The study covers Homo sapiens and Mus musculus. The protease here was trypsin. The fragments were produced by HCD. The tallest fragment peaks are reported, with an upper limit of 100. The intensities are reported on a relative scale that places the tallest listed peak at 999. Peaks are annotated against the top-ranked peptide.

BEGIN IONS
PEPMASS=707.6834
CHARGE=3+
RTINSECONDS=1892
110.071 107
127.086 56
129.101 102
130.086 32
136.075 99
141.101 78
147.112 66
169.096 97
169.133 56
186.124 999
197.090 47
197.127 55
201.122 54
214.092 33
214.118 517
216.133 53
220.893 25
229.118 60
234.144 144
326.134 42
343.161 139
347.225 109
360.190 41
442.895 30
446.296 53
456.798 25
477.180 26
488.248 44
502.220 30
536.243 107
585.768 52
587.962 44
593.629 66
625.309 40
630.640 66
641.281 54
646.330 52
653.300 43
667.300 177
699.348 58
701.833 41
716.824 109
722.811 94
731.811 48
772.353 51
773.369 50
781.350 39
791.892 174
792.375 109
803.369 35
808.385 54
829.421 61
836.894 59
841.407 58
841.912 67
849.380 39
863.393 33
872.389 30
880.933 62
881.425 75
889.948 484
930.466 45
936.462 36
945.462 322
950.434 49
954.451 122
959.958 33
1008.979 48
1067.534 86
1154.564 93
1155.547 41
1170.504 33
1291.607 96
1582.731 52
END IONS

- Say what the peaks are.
  147.112: y1
234.144: y2
347.225: y3
446.296: y4
1067.534: y9
1154.564: y10
646.330: y11++
791.892: y13++
841.407: y14++
889.948: y15++
593.629: y15+++
954.451: y16++
214.118: b2
343.161: b3
129.101: y1-H2O
130.086: y1-NH3
216.133: y2-H2O
701.833: y12-NH3++
880.933: y15-H2O++
881.425: y15-NH3++
945.462: y16-H2O++
197.090: b2-NH3
326.134: b3-NH3
950.434: b8-NH3
186.124: a2
169.133: int PV-CO
197.127: int PV
201.122: int LS
229.118: int VE
360.190: int PVY
488.248: int PVYQ
625.309: int PVYQH
110.071: immonium H
136.075: immonium Y
841.912: y14++ isotope

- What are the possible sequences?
    NVEPVYQHSHTGYYVLSK (confident, 99%)